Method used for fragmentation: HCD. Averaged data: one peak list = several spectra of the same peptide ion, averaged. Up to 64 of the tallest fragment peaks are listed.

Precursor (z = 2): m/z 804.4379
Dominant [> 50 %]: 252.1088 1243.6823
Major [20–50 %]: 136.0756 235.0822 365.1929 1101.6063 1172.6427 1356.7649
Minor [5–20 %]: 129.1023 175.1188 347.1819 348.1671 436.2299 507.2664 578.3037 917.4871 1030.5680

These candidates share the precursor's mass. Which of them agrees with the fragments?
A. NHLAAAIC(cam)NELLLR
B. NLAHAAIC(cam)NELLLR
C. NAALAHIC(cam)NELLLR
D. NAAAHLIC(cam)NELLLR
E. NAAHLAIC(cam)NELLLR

Candidate A: NHLAAAIC(cam)NELLLR.

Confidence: 99%
Fragment ions: 252.11 (b2), 1243.68 (y11), 235.08 (b2-NH3), 365.19 (b3), 1172.64 (y10), 1356.76 (y12), 1101.61 (y9), 175.12 (y1), 436.23 (b4), 917.49 (y7), 1030.57 (y8), 348.17 (b3-NH3), 347.18 (b3-H2O), 507.27 (b5), 578.30 (b6)